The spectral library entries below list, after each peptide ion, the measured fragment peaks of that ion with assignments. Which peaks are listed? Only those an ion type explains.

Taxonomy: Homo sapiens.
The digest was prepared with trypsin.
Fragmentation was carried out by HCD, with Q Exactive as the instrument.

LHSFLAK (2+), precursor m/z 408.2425
101.107 (4) <imm K>
110.071 (100) <imm H>
120.081 (18) <imm F>
129.102 (95) <y1-H2O+>
130.086 (56) <y1-NH3+>
147.113 (63) <y1+>
200.139 (8) <y2-H2O+>
201.123 (16) <y2-NH3+>
207.113 (10) <int SF-CO>
218.150 (42) <y2+>
223.155 (31) <a2+>
225.098 (13) <int HS>
234.124 (37) <b4-H2O++>
235.107 (30) <int SF>
251.150 (89) <b2+>
314.206 (7) <y3-NH3+>
320.170 (6) <b3-H2O+>
331.233 (15) <y3+>
338.182 (8) <b3+>
342.695 (28) <y6-H2O++>
348.191 (25) <int SFL>
351.700 (90) <y6++>
372.166 (10) <int HSF>
399.235 (6) <parent-H2O++>
419.228 (5) <int SFLA>
457.255 (8) <a4+>
467.238 (14) <b4-H2O+>
478.302 (12) <y4+>
485.250 (24) <b4+>
547.323 (2) <y5-H2O+>
565.333 (73) <y5+>
570.337 (4) <a5+>
580.323 (5) <b5-H2O+>
598.335 (11) <b5+>
651.359 (6) <b6-H2O+>
669.370 (2) <b6+>
684.379 (6) <y6-H2O+>
685.371 (6) <y6-NH3+>
702.391 (15) <y6+>
How sure: almost certain, 99%

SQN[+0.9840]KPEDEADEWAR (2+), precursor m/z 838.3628
102.055 (1) <imm E>
175.119 (3) <y1+>
199.071 (1) <b2-NH3+>
209.092 (1) <int PE-H2O>
216.098 (13) <b2+>
227.102 (1) <int PE>
244.092 (1) <int QN[+0.9840]>
244.129 (18) <int N[+0.9840]K>
246.156 (1) <y2+>
314.098 (5) <b3-NH3+>
331.124 (13) <b3+>
432.234 (3) <y3+>
442.191 (1) <b4-NH3+>
459.219 (3) <b4+>
561.277 (10) <y4+>
609.256 (4) <y10++>
664.791 (1) <y11-NH3++>
673.303 (9) <y11++>
676.302 (2) <y5+>
730.816 (4) <y12++>
747.338 (4) <y6+>
786.339 (1) <y13-NH3++>
800.338 (3) <b7+>
829.357 (4) <parent-H2O++>
876.383 (10) <y7+>
991.409 (7) <y8+>
1115.442 (2) <b10+>
1120.451 (4) <y9+>
1199.496 (2) <y10-H2O+>
1200.484 (2) <y10-NH3+>
1217.504 (100) <y10+>
1244.487 (1) <b11+>
1345.605 (3) <y11+>
1460.626 (7) <y12+>
How sure: almost certain, 99%

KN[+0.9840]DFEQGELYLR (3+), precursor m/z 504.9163
101.071 (22) <imm Q>
102.055 (46) <imm E>
120.081 (47) <imm F>
136.075 (45) <imm Y>
158.092 (14) <y1-NH3+>
159.076 (8) <int GE-CO>
175.119 (66) <y1+>
187.071 (21) <int GE>
244.129 (14) <b2+>
249.160 (13) <int LY-CO>
271.176 (11) <y2-NH3+>
277.154 (8) <int LY>
282.678 (7) <y4++>
288.202 (41) <y2+>
300.154 (7) <int GEL>
341.145 (8) <b3-H2O+>
359.155 (12) <b3+>
430.735 (13) <y7-H2O++>
434.238 (11) <y3-NH3+>
451.265 (97) <y3+>
488.212 (10) <b4-H2O+>
564.350 (100) <y4+>
607.270 (8) <a5+>
617.254 (9) <b5-H2O+>
635.266 (36) <b5+>
675.377 (6) <y5-H2O+>
693.391 (23) <y5+>
732.397 (7) <y6-H2O+>
750.412 (74) <y6+>
803.321 (9) <b7-NH3+>
820.344 (11) <b7+>
861.448 (12) <y7-NH3+>
878.470 (7) <y7+>
932.362 (9) <b8-NH3+>
949.383 (15) <b8+>
How sure: almost certain, 99%

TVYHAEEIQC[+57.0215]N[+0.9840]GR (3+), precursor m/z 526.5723
101.071 (25) <imm Q>
102.055 (6) <imm E>
110.071 (15) <imm H>
133.043 (6) <imm C(cam)>
136.076 (4) <imm Y>
158.092 (5) <y1-NH3+>
173.128 (69) <a2+>
175.119 (13) <y1+>
201.123 (19) <b2+>
209.103 (6) <int HA>
215.114 (3) <y2-NH3+>
232.140 (95) <y2+>
242.150 (2) <int IQ>
254.103 (6) <y4++>
273.134 (9) <int YH-CO>
301.129 (29) <int YH>
318.131 (2) <y5++>
329.157 (4) <y3-H2O+>
330.141 (4) <y3-NH3+>
338.145 (4) <int HAE>
347.167 (43) <y3+>
351.166 (3) <b6++>
372.166 (11) <int YHA>
400.198 (4) <int VYH>
415.688 (5) <b7++>
439.193 (2) <y7++>
467.188 (10) <int HAEE>
473.251 (6) <a4+>
490.172 (10) <y4-NH3+>
501.208 (7) <int YHAE>
501.245 (13) <b4+>
507.197 (96) <y4+>
544.287 (3) <a5+>
554.269 (2) <b5-H2O+>
572.282 (18) <b5+>
599.252 (4) <y10-NH3++>
607.764 (3) <y10++>
618.229 (39) <y5-NH3+>
635.256 (48) <y5+>
680.785 (3) <y11-NH3++>
683.314 (4) <b6-H2O+>
689.296 (2) <y11++>
701.324 (28) <b6+>
748.338 (9) <y6+>
802.372 (9) <a7+>
812.354 (9) <b7-H2O+>
830.366 (100) <b7+>
877.380 (2) <y7+>
915.452 (3) <a8+>
925.440 (4) <b8-H2O+>
943.451 (15) <b8+>
989.398 (2) <y8-NH3+>
1006.424 (5) <y8+>
1059.450 (2) <y9-H2O+>
1060.440 (4) <y9-NH3+>
1071.504 (2) <b9+>
1077.459 (16) <y9+>
How sure: almost certain, 99%